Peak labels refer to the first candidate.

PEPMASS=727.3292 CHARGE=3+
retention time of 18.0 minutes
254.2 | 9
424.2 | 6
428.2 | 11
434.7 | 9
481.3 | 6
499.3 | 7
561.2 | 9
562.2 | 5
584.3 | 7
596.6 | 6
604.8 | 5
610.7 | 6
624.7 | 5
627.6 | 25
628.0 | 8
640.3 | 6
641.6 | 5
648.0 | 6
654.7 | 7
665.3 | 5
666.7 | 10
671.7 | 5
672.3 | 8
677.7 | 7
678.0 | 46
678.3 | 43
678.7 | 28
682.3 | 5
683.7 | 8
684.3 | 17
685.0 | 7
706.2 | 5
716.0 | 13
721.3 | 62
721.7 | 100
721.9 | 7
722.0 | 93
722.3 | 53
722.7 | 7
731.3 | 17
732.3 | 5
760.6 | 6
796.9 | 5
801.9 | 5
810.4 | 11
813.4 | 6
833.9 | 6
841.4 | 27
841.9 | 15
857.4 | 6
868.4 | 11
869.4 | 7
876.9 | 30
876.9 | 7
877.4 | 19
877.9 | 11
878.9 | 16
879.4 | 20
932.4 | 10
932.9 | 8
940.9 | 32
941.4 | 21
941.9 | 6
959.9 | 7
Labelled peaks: 424.2 y3 +C[Carbamidomethyl]NM, 561.2 y4 +H, 731.3 y6 +GI, 868.4 y7 +H, 434.7 y7 2+, 841.4 y14 2+, 876.9 y15 2+ +A, 940.9 y16 2+ +Q, 428.2 b4, 499.3 b5 +A, 813.4 b8 +GKE, 810.4 b15 2+, 878.9 b16 2+ +H, 678.0 b18 3+ +C[Carbamidomethyl]N, 481.3 b5-H2O, 627.6 y10 2+ or y16 3+, 684.3 b7 or y11 2+, 721.7 parent-H2O 3+, 732.3 y6 isotope, 869.4 y7 isotope
Peptide matches:
1) EGIQAGKELEEQHGIHC[Carbamidomethyl]NM [0.99]
Modifications: carbamidomethylation on C17
Chemical formula: C89H142N28O32S2
Precursor mass error: -5.9 ppm
Neutral mass: 2178.966 Da
Order not fixed by the main ion series: E1-I3, G6-E8, L9-Q12, G14-I15, C17-N18

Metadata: This sample is of Homo sapiens origin. Sample details: material: neural retina; clinical group: healthy (no visual impairment). Cleaved with chymotrypsin. The spectra were recorded on timsTOF Pro 2. Expect fragment mass errors of up to 0.5 m/z.